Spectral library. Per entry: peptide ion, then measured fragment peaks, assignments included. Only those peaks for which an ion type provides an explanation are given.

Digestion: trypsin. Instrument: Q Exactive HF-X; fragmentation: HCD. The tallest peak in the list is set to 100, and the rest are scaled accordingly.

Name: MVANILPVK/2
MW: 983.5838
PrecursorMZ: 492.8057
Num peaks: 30
104.055 25 imm(M)
129.104 10 y1-H2O
130.088 5 y1-NH3
143.120 7 int. VA-CO
147.115 15 y1
169.135 4 int. PV-CO
171.115 6 int. VA
183.152 7 int. LP-CO
186.089 8 int. AN
197.131 5 int. PV
200.142 2 int. NI-CO
203.124 100 a2
211.147 4 int. LP
228.138 2 int. NI
231.119 24 b2
246.184 2 y2
285.159 2 int. VAN
299.175 18 int. ANI
302.157 4 b3
325.229 2 y3-H2O
341.223 2 int. NIL
343.238 55 y3
398.245 2 int. VANI
412.262 4 int. ANIL
416.202 2 b4
456.324 12 y4
569.411 5 y5
683.459 10 y6
754.492 56 y7
853.561 10 y8
P(correct): 0.99

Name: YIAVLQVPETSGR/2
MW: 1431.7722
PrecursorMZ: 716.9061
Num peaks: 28
101.073 3 imm(Q)
136.077 42 imm(Y)
143.120 8 int. AV-CO
171.115 8 int. AV
175.121 8 y1
185.131 4 int. IA
185.167 4 int. VL-CO
213.162 4 int. VL
242.153 12 int. LQ
249.163 70 a2
277.158 59 b2
284.200 15 int. IAV
341.223 10 int. VLQ
348.196 79 b3
412.260 7 int. AVLQ
419.271 18 a4
447.266 25 b4
560.353 6 b5
629.295 5 y6-NH3
646.324 100 y6
688.415 5 b6
745.393 40 y7
855.442 4 y8-H2O
856.428 9 y8-NH3
873.453 53 y8
986.539 66 y9
1085.608 19 y10
1156.647 35 y11
P(correct): 0.99